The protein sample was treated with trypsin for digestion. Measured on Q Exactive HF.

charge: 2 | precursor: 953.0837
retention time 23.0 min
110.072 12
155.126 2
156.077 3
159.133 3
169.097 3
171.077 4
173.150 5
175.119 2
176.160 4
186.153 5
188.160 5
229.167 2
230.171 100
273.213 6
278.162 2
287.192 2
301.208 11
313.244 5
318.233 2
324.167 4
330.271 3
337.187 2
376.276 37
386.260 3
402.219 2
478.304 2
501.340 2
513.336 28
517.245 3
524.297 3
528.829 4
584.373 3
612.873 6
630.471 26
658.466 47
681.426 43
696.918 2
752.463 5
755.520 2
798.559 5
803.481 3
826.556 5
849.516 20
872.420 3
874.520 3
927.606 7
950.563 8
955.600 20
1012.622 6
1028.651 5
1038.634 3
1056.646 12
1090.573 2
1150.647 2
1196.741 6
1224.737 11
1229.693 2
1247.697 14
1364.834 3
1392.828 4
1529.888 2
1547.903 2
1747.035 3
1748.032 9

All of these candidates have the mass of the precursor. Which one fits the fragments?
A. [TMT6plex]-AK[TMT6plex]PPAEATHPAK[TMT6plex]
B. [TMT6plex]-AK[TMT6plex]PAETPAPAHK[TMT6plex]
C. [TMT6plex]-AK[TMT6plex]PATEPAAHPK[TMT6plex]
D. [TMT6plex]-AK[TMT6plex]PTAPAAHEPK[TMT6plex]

Result: B, [TMT6plex]-AK[TMT6plex]PAETPAPAHK[TMT6plex]. Per candidate, the matched b and y ions number 10 for A, 21 for B, 16 for C and 8 for D.

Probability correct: 99%
What each peak is:
| m/z | ion |
|---|---|
| 230.171 | intact tag |
| 658.466 | b2 |
| 681.426 | y4 |
| 376.276 | y1 |
| 513.336 | y2 |
| 630.471 | a2 |
| 849.516 | y6 |
| 955.600 | b5 |
| 1247.697 | y10 |
| 1056.646 | b6 |
| 110.072 | immonium H |
| 301.208 | b1 |
| 1224.737 | b8 |
| 950.563 | y7 |
| 927.606 | a5 |
| 612.873 | b8 2+ |
| 1196.741 | a8 |
| 273.213 | a1 |
| 752.463 | y5 |
| 826.556 | b4 |
| 1028.651 | a6 |
| 798.559 | a4 |
| 1392.828 | b10 |
| 528.829 | b6 2+ |
| 584.373 | y3 |
| 1364.834 | a10 |
| 169.097 | int(PA) |
| 1038.634 | b6-H2O |
| 1229.693 | y10-H2O |
| 1150.647 | y9 |
| 1529.888 | b11 |
| 696.918 | b10 2+ |
| 755.520 | b3 |
| 337.187 | int(PAPA) |